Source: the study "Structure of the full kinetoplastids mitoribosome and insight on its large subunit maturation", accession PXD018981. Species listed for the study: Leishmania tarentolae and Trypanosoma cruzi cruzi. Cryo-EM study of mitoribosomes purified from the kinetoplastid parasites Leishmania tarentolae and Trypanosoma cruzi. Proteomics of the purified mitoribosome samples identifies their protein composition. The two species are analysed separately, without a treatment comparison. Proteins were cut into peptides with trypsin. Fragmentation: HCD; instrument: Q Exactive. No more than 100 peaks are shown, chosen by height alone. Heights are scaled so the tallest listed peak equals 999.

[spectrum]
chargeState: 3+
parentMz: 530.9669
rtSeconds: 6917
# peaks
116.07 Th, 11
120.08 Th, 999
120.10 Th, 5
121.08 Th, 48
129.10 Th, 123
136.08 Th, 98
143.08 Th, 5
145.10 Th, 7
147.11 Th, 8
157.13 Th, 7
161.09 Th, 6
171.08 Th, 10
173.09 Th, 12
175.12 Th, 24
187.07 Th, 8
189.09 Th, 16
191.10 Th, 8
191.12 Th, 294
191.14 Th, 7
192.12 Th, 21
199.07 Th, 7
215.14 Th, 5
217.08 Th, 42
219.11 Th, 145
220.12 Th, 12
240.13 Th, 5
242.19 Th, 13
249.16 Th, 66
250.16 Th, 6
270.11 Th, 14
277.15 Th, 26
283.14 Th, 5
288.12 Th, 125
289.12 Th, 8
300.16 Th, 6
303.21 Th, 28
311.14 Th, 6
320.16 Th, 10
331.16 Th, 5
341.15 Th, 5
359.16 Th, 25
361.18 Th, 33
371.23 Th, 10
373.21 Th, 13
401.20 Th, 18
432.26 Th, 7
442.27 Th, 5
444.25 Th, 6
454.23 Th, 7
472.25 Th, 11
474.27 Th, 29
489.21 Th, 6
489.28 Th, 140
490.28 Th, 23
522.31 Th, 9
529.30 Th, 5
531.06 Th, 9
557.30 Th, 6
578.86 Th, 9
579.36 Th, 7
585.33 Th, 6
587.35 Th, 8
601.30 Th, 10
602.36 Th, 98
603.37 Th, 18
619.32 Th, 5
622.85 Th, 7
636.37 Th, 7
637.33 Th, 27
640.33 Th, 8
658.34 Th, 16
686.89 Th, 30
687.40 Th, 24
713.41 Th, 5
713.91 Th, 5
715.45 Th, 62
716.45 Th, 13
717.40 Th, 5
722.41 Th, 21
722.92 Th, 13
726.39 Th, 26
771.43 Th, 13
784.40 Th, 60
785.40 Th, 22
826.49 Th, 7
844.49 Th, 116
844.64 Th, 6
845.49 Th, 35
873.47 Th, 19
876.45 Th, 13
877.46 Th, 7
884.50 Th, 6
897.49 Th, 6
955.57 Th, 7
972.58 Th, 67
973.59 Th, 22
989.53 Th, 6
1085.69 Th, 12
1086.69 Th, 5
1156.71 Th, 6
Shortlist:
#1 FATDALKELLGERK, probability 0.99
Formula: C71H119N19O22
Theoretical neutral mass: 1589.8777 Da
Precursor error: +0.7 ppm
Explained intensity: 79%
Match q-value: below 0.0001
Protein match: Uncharacterized protein (LtaPh_2706400, A0A640KK59)
Protein positions: 381-394
Measured neutral mass: 1589.879 Da
Stretches of unproven order: A5-L6
Assigned peaks: 120.08: immonium F; 191.12: a2+; 219.11: b2+; 489.28: y4+; 288.12: int ATD; 129.10: y1-H2O+; 844.49: y7+; 602.36: y5+; 972.58: y8+; 715.45: y6+; 121.08: immonium F M+1; 217.08: int TD; 845.49: y7+ M+1; 686.89: y12++; 303.21: y2+; 359.16: int ATDA; 687.40: y12++ M+1; 490.28: y4+ M+1; 973.59: y8+ M+1; 192.12: a2+ M+1; 722.41: y13++; 401.20: int TDAL; 603.37: y5+ M+1; 189.09: int TD-CO; 270.11: int ATD-H2O; 242.19: int LK; 716.45: y6+ M+1; 220.12: b2+ M+1; 173.09: int AT; 472.25: y4-NH3+; 320.16: b3+; 601.30: b6-H2O+; 371.23: int LKE; 578.86: y10++; 187.07: int DA; 147.11: y1+; 289.12: int ATD M+1; 199.07: int TD-H2O; 636.37: y11++; 145.10: int AT-CO; 432.26: y3+; 579.36: y10++ M+1; 1156.71: y10+; 989.53: b9+; 300.16: int DAL; 585.33: y5-NH3+; 442.27: int ALKE